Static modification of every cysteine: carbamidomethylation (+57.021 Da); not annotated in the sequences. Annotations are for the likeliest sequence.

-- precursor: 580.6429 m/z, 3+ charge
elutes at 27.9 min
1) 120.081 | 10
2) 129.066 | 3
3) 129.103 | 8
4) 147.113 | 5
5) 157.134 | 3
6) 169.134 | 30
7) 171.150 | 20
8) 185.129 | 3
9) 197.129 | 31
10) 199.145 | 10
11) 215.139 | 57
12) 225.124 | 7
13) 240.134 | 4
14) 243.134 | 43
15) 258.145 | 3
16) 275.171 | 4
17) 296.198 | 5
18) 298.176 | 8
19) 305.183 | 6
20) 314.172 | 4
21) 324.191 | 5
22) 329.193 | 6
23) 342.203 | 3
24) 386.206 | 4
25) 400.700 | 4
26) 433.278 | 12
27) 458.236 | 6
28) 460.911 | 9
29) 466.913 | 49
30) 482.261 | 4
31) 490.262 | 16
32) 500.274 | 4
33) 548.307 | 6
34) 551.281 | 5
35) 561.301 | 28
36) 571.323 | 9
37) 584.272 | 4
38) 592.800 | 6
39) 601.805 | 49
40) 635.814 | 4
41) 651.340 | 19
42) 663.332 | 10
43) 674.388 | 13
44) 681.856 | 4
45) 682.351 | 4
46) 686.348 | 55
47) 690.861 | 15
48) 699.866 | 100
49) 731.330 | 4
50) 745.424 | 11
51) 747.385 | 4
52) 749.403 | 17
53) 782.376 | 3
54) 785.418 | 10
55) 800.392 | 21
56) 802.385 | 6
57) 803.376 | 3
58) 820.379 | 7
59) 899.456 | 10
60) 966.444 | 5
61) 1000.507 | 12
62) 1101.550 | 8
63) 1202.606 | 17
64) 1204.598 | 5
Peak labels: y1-H2O 129.103; y1 147.113; int. VP-CO 169.134; int. VP 197.129; a2 215.139; b2-H2O 225.124; b2 243.134; int. VPV 296.198; int. PVT 298.176; y3 305.183; b3-H2O 324.191; b3 342.203; y7^2 400.700; y4 433.278; y13^3 466.913; int. PVTTT 500.274; y5 548.307; y10^2 551.281; y11-H2O^2 592.800; y11^2 601.805; y12^2 651.340; y6 663.332; y13-H2O^2 690.861; y13^2 699.866; y14^2 749.403; y7-H2O 782.376; y7 800.392; y8 899.456; y9 1000.507; y10 1101.550; y11 1202.606
Peptide: EIVPVTTTVHDDKGTK [99%]
PTMs: none
Calculated mass: 1738.9101 Da
Mass error: -1.9 ppm
Matched intensity: 67%
Cleavages seen: 13 of 15
Taxon: Homo sapiens
Neutral mass: 1738.907 Da
Stretches of unproven order: E1-I2, G14-T15

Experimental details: The analysed material came from Homo sapiens. Note that fragmentation was by HCD.